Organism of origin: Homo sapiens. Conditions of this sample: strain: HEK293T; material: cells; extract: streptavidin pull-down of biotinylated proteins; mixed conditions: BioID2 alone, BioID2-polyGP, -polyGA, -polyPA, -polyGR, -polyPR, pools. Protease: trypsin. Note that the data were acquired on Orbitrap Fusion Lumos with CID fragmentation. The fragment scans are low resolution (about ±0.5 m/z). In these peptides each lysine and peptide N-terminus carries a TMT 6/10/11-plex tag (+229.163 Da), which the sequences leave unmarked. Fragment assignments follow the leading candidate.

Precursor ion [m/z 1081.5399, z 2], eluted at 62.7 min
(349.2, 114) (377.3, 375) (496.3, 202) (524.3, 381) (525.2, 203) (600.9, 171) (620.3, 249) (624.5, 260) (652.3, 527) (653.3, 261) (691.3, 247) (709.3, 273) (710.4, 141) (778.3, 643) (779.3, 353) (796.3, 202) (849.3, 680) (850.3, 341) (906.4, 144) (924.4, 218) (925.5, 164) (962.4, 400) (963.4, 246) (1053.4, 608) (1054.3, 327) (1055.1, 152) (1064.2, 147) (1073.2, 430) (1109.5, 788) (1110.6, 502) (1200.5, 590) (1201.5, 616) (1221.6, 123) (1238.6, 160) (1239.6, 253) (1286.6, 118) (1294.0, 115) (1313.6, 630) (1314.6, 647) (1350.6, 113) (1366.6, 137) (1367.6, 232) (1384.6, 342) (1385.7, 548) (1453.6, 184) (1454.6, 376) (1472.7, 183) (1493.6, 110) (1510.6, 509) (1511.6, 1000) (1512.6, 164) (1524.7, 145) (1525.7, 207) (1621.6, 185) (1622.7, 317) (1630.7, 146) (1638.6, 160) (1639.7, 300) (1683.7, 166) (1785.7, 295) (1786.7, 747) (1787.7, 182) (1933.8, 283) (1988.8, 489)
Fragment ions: 349.2 = a1; 377.3 = b1; 496.3 = a2; 524.3 = b2; 620.3 = y6; 652.3 = b3; 653.3 = b3 isotope; 691.3 = y7 or b4-H2O; 709.3 = b4; 710.4 = b4 isotope; 778.3 = y8; 779.3 = y8 isotope; 796.3 = b5; 849.3 = y9; 850.3 = y9 isotope; 906.4 = b6-H2O; 924.4 = b6; 925.5 = b6 isotope; 962.4 = y10; 963.4 = y10 isotope; 1053.4 = b7; 1054.3 = b7 isotope; 1109.5 = y11; 1110.6 = y11 isotope; 1200.5 = b8; 1221.6 = y12-NH3; 1238.6 = y12; 1313.6 = b9; 1314.6 = b9 isotope; 1366.6 = y13; 1367.6 = b10-NH3; 1384.6 = b10; 1453.6 = y14; 1454.6 = b11-NH3; 1493.6 = y15-NH3; 1510.6 = y15; 1524.7 = b12-H2O; 1525.7 = b12-NH3; 1621.6 = y16-NH3; 1638.6 = y16; 1683.7 = b14-NH3; 1785.7 = y17
Sequence: FFQGSQEFLASASASAER (99%)
Elemental formula: C93[13C]4H145N24[15N]O31
Bond coverage: 11 of 17
Order taken from the database: S11-A12, S13-R18